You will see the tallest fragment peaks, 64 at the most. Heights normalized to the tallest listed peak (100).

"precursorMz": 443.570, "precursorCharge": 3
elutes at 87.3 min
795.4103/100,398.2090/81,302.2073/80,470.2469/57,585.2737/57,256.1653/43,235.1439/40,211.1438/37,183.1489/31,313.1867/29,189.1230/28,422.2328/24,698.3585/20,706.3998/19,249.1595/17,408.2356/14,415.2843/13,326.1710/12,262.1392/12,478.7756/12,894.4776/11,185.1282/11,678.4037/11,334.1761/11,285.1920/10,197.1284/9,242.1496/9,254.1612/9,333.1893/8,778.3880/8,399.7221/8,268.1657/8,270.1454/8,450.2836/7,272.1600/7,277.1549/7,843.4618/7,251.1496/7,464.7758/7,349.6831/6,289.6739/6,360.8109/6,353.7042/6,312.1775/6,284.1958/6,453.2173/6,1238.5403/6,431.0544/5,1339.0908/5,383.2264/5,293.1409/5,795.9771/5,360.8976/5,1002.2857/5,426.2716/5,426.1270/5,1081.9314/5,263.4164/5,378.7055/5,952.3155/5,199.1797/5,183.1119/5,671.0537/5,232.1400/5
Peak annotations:
333.1893,y3
470.2469,y4
585.2737,y5
293.1409,y5++
698.3585,y6
349.6831,y6++
795.4103,y7
398.2090,y7++
894.4776,y8
272.1600,b3
453.2173,y4-NH3
778.3880,y7-NH3
326.1710,internal PID
334.1761,internal GIY
Proposed peptide: TGIYVPIDHASR - near certain, 99%
Mods: none
Calculated monoisotopic mass: 1327.6884 Da
Explained intensity: 38%
Cleavages seen: 7 of 11
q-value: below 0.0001
Neutral mass: 1327.688 Da
Stretches of unproven order: T1-I3, A10-R12

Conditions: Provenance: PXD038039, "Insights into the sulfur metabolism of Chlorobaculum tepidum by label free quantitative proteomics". Derived from Chlorobaculum tepidum TLS. Recorded for this sample: material: whole cell lysate; time: 40 hours post incubation. The protein sample was treated with trypsin for digestion. Method used for fragmentation: HCD.